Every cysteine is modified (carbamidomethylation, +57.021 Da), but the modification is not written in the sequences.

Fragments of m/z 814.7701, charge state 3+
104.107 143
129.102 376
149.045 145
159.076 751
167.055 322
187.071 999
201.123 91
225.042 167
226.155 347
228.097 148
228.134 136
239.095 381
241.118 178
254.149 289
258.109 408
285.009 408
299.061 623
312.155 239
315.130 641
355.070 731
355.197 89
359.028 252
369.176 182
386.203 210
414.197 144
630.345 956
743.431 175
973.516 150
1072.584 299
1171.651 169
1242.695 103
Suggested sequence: DAAGVASLLTTAEAVVTEIPKEEK - fairly high
Mods: none | Error: -0.7 ppm | Explained intensity: 59% | Bonds covered: 10 of 23 | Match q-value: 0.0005 | Neutral mass: 2441.288 Da | Specificity: one end was not made by the enzyme | Order taken from the database: D1-A2, A6-E13, T17-E18, P20-K24
Assigned peaks: 187.071: b2; 630.345: y5; 159.076: a2; 315.130: b4; 258.109: b3; 129.102: y1-H2O; 226.155: PK internal; 1072.584: y9; 386.203: a5; 743.431: y6; 1171.651: y10; 973.516: y8; 414.197: b5; 228.134: AGV internal; 1242.695: y11; 201.123: SL internal; 355.197: PKE internal

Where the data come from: In terms of species, the sample is from Rattus norvegicus. Sample conditions: method: nanoLC-MS/MS, data-dependent acquisition, label-free. Cleavage enzyme: trypsin.